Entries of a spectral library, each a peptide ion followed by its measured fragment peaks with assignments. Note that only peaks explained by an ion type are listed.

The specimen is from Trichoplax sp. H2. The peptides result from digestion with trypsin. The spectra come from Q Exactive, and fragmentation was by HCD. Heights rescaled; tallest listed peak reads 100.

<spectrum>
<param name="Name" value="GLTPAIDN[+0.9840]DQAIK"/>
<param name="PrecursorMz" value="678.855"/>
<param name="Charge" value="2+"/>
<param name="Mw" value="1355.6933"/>
<MZ>101.071 129.102 130.086 143.118 147.112 171.112 272.159 397.207 459.289 543.279 574.312 689.352 804.377 917.444 988.488 1085.545</MZ>
<y>24 85 16 67 58 72 19 15 17 100 16 19 22 28 31 24</y>
<ann>"immonium Q" "y1-H2O" "y1-NH3" "a2" "y1" "b2" "b3" "int PAID" "y4" "y10++" "y5" "y6" "y7" "y8" "y9" "y10"</ann>
</spectrum>
Confidence in the match: high

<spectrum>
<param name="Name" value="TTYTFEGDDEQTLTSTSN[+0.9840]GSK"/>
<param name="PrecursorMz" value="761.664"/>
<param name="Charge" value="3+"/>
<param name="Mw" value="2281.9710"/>
<MZ>175.107 185.092 187.144 203.102 215.139 221.128 234.144 237.122 245.077 247.107 249.123 265.117 277.117 291.166 348.156 378.165 388.180 406.194 417.124 449.205 467.215 493.224 594.269 614.281 663.290 681.305 725.310 782.352 895.437 996.479</MZ>
<y>17 7 19 22 5 7 7 6 6 5 7 15 6 39 24 5 3 32 8 12 7 29 24 4 5 62 6 100 26 19</y>
<ann>"a2" "b2-H2O" "int TL-CO" "b2" "int TL" "int TF-CO" "y2" "int TY-CO" "int DE" "int TY-H2O" "int TF" "int TY" "int FE" "y3" "b3-H2O" "int TFE" "y4-H2O" "y4" "int EGDD" "b4-H2O" "b4" "y5" "y6" "b5" "y7-H2O" "y7" "b6-H2O" "y8" "y9" "y10"</ann>
</spectrum>
Confidence in the match: high